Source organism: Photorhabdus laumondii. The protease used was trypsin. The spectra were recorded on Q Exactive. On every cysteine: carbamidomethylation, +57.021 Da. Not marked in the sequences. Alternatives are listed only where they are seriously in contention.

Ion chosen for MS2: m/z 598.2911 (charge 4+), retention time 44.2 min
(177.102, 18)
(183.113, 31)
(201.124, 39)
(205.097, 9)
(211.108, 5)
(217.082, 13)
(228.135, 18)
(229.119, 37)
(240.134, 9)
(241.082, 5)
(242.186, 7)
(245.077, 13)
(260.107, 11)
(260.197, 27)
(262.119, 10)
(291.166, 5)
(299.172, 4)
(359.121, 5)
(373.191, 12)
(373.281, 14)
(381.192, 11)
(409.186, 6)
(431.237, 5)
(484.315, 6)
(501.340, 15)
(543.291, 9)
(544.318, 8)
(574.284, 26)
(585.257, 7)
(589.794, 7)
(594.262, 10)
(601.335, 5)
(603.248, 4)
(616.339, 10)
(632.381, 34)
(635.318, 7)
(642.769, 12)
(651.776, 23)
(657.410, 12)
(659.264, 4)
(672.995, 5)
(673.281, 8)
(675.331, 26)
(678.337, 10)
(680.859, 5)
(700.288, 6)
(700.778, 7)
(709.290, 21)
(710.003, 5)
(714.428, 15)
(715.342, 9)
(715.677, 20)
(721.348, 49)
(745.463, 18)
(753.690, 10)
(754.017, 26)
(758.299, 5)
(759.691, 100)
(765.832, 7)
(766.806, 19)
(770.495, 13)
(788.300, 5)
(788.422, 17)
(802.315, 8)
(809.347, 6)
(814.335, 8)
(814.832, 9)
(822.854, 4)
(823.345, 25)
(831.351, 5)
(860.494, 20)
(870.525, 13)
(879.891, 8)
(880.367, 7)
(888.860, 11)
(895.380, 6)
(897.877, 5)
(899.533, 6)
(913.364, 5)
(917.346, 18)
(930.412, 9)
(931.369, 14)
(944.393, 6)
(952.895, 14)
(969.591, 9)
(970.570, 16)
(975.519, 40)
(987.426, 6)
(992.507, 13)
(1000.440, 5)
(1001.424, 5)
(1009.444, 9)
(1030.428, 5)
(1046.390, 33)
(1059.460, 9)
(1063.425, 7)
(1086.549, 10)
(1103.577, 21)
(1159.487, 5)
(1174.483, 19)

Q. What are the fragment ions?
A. 260.197 (y2), 373.281 (y3), 501.340 (y4), 632.381 (y5), 745.463 (y6), 860.494 (y7), 975.519 (y8), 1103.577 (y9), 616.339 (y10^2), 680.859 (y11^2), 635.318 (y15^3), 678.337 (y16^3), 721.348 (y17^3), 759.691 (y18^3), 229.119 (b2), 1030.428 (b8), 765.832 (b12^2), 823.345 (b13^2), 879.891 (b14^2), 1009.444 (b16^2), 242.186 (y2-H2O), 484.315 (y4-NH3), 1086.549 (y9-NH3), 543.291 (y9-H2O^2), 211.108 (b2-H2O), 814.335 (b13-H2O^2), 814.832 (b13-NH3^2), 1000.440 (b16-H2O^2), 201.124 (a2), 217.082 (DE-CO internal), 245.077 (DE internal), 260.107 (MQ internal), 359.121 (QDD internal), 373.191 (IMQ internal)

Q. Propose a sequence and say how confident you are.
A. LDEEEREEEKQDDIMQLLK
Estimated confidence: very strong, 99%
Likely interfering peptide: GFGFITPADGSK [z=2] - 205.097 (b2), 262.119 (b3), 291.166 (y3), 409.186 (b4), 574.284 (y6), 675.331 (y7), 788.422 (y8), 992.507 (y10)